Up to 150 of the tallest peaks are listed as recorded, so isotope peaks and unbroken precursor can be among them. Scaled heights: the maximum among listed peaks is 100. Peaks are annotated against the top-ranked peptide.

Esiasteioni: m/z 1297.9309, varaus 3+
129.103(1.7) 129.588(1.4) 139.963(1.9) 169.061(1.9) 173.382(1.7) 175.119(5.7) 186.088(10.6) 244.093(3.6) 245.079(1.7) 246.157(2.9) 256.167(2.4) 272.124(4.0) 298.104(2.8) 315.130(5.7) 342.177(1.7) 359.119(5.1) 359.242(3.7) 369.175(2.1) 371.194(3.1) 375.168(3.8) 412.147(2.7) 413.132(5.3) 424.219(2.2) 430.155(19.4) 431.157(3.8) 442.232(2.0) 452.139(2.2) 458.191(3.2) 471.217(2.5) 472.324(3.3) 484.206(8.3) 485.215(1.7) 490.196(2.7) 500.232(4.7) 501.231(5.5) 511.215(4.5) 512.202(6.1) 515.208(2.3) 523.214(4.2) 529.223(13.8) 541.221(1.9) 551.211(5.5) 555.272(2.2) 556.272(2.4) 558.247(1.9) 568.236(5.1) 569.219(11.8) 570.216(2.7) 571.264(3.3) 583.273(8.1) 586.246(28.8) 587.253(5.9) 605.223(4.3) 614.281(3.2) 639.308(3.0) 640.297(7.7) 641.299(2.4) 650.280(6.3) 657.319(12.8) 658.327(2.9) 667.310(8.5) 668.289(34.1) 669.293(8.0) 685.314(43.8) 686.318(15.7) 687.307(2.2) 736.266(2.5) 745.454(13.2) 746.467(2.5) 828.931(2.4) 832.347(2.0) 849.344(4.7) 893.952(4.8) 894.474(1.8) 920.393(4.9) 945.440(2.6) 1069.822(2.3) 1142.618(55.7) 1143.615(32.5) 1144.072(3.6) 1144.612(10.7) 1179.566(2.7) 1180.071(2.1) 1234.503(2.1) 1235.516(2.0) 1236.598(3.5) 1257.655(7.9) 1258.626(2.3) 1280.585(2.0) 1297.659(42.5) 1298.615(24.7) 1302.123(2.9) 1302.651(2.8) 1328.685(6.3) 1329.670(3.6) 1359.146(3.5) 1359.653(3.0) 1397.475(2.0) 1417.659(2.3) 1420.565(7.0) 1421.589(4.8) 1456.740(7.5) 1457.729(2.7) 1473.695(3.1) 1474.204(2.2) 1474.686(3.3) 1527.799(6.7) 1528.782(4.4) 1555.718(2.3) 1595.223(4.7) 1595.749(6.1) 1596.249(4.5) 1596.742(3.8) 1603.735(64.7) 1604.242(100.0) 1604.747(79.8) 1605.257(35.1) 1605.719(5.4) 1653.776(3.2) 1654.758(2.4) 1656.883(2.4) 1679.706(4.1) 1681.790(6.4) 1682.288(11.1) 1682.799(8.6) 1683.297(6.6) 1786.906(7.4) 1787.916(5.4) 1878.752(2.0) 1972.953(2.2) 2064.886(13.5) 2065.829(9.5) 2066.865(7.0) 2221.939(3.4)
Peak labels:
mz,ion
169.061,b2-17
175.119,y1
186.088,b2
244.093,int(NE)
245.079,int(ED)
246.157,y2
256.167,int(VGV)
272.124,int(DVG)
298.104,b3-17
315.130,b3
359.119,int(NED)
359.242,y3
371.194,int(DVGV)
375.168,int(PYN)
412.147,b4-18
413.132,b4-17
430.155,b4
431.157,b4 M+1
458.191,int(NEDV)
472.324,y4
490.196,int(PYND)
501.231,a5
511.215,b5-18
512.202,b5-17
529.223,b5
568.236,b6-18
569.219,b6-17
586.246,b6
587.253,b6 M+1
605.223,int(PYNDD)
657.319,a7
658.327,a7 M+1
667.310,b7-18
668.289,b7-17
669.293,b7-17 M+1
685.314,b7
686.318,b7 M+1
745.454,y7
893.952,y17^2+
945.440,b9
1142.618,y11
1143.615,y11 M+1
1144.072,y22^2+
1144.612,y11 M+2
1179.566,y23^2+
1180.071,y23^2+ M+1
1257.655,y12
1328.685,y13
1359.146,y26^2+
1359.653,y26^2+ M+1
1420.565,b13
1456.740,y14
1473.695,y28^2+
1474.204,y28^2+ M+1
1527.799,y15
1595.223,y30-17^2+
1603.735,y30^2+
1604.242,y30^2+ M+1
1604.747,y30^2+ M+2
1605.257,y30^2+ M+3
1681.790,y32^2+
1682.288,y32^2+ M+1
1682.799,y32^2+ M+2
1683.297,y32^2+ M+3
1786.906,y17
1787.916,y17 M+1
1972.953,y19
Proposed sequence: ANEDVGVPYNDDMLANAEADMKAQADPNADTTALLAR as its M+1 isotope
Confidence in the match: 90%
Alternatives: none
Formula: C161H256N46O62S2 | Cleavages seen: 23 of 36 | Observed mass: 3890.771 Da (M+1 peak)

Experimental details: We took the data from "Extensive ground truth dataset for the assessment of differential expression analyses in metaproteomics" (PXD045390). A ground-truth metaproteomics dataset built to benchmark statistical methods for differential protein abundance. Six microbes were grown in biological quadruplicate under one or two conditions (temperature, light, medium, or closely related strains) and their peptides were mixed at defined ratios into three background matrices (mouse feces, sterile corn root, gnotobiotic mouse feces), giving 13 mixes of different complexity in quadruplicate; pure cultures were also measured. Enzyme: trypsin. Acquisition: HCD on Orbitrap Exploris 480.